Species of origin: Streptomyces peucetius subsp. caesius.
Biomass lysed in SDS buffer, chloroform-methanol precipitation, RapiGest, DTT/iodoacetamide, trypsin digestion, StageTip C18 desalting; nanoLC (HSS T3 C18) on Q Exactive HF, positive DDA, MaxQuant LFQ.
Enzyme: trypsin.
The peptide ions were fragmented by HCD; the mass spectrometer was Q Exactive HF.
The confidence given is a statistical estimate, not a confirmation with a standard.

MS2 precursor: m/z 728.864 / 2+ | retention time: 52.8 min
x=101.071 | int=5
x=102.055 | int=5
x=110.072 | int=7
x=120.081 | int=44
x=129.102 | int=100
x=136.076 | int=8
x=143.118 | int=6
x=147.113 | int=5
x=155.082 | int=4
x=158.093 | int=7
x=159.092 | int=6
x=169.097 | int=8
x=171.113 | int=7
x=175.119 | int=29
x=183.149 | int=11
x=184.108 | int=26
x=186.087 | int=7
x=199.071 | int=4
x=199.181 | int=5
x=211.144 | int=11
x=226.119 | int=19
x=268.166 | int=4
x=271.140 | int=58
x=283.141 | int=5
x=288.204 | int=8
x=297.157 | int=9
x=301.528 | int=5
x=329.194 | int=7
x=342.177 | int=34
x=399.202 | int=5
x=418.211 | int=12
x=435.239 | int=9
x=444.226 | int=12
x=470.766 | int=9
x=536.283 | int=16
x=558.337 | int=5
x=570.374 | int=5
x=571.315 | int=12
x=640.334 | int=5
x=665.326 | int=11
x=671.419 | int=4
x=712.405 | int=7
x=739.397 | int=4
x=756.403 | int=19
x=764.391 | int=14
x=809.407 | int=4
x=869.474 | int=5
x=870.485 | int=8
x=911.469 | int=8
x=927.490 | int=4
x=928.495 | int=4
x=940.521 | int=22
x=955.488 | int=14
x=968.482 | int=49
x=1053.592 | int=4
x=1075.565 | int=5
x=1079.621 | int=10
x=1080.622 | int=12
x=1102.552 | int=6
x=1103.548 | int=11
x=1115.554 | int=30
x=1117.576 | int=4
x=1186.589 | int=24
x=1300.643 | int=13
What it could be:
1. [Carbamidomethyl]-VNAFGFVETPYR, probability 85%
Modified residues: carbamidomethylation on the N-terminus
Protein match: DNA-directed RNA polymerase subunit beta (rpoB, A0ABY6IC83)
Location: 492-503
Protein's organism: Streptomyces peucetius
Observed mass: 1455.713 Da
Order not shown by the fragments: P10-Y11
Annotation:
ion	m/z
Imm-E	102.055
Imm-F	120.081
a1	129.102
Imm-Y	136.076
y1-NH3	158.093
y1	175.119
NA internal	186.087
b2	271.140
b3	342.177
y3-NH3	418.211
y3	435.239
y4	536.283
y5	665.326
y6	764.391
y7	911.469
y8	968.482
y9	1115.554
y10	1186.589
y11	1300.643